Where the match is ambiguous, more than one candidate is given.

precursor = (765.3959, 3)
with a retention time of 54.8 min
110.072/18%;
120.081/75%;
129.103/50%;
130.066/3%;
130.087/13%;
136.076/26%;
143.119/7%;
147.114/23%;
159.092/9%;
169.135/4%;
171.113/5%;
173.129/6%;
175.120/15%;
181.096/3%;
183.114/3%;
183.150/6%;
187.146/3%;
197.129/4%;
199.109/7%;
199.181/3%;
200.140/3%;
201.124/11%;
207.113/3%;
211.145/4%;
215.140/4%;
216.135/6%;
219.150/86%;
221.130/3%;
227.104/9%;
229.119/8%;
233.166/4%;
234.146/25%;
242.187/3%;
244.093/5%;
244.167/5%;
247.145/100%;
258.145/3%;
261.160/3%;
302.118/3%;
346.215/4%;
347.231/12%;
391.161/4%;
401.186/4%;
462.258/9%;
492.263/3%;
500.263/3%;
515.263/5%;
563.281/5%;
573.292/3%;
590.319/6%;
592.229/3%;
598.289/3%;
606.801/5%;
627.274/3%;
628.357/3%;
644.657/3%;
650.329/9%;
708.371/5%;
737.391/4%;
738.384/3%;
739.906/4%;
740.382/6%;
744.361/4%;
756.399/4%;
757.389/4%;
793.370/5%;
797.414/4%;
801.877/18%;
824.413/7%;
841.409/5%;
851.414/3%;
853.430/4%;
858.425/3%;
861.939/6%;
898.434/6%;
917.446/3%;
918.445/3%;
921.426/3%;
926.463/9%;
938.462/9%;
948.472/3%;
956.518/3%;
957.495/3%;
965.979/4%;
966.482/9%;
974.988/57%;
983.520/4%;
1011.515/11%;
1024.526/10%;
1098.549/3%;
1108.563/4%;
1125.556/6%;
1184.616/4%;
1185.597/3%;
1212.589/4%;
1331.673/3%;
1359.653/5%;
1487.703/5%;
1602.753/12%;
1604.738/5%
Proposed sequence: VFVPEEDRLTGINSFQDISK
Assignment confidence: very high, 99%
Error: +3.0 ppm
Explained intensity: 67%
Cleavages seen: 15 of 19
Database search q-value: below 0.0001
Precursor neutral mass: 2293.166 Da
Residues whose order the peaks leave open: V1-F2, R8-T10, G11-I12
Matched peaks: 147.114 = y1+; 234.146 = y2+; 347.231 = y3+; 462.258 = y4+; 590.319 = y5+; 737.391 = y6+; 824.413 = y7+; 938.462 = y8+; 1108.563 = y10+; 739.906 = y13++; 797.414 = y14++; 861.939 = y15++; 926.463 = y16++; 974.988 = y17++; 650.329 = y17+++; 1024.526 = y18++; 247.145 = b2+; 346.215 = b3+; 129.103 = y1-H2O+; 130.087 = y1-NH3+; 216.135 = y2-H2O+; 573.292 = y5-NH3+; 853.430 = y15-NH3++; 966.482 = y17-NH3++; 219.150 = a2+; 143.119 = GI-CO internal; 169.135 = VP-CO internal; 171.113 = GI internal; 173.129 = IS-CO internal; 183.114 = IS-H2O internal; 187.146 = LT-CO internal; 197.129 = VP internal; 199.109 = PE-CO internal; 201.124 = IS internal; 215.140 = LT internal; 227.104 = PE internal; 229.119 = DI internal; 244.093 = QD internal; 391.161 = FQD internal; 627.274 = PEEDR internal; 120.081 = imm. F

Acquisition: The protease here was trypsin. The technique used to fragment the peptides was HCD.